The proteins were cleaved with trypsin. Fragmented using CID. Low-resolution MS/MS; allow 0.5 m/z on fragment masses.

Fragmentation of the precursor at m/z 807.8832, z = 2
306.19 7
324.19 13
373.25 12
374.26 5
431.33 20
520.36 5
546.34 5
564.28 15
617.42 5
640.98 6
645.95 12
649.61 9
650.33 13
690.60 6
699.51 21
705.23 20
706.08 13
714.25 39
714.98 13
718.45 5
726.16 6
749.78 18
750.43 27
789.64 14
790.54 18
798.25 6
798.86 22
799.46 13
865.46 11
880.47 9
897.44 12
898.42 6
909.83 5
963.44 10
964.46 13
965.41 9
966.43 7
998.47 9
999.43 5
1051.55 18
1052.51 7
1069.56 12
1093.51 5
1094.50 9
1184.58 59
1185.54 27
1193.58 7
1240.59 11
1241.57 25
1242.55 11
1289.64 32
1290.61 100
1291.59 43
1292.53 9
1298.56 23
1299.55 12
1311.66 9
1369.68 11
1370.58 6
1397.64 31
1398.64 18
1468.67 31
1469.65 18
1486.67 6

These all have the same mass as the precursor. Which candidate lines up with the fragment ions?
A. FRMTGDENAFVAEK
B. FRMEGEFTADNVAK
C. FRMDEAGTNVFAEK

FRMEGEFTADNVAK, listed as B. In terms of matched b and y ions, the counts are 2 for A, 18 for B and 4 for C.

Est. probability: 99%
Peak annotations:
y4: 431.33
b4: 564.28
y6: 617.42
b12(2+): 699.51
y7: 718.45
b6: 750.43
precursor-H2O(2+): 798.86
y8: 865.46
b7-NH3: 880.47
b7: 897.44
b7 13C: 898.42
b8: 998.47
b8 13C: 999.43
y10: 1051.55
b9: 1069.56
b10: 1184.58
b10 13C: 1185.54
b11: 1298.56
b11 13C: 1299.55
y12: 1311.66
a12: 1369.68
b12: 1397.64
b12 13C: 1398.64
b13: 1468.67
b13 13C: 1469.65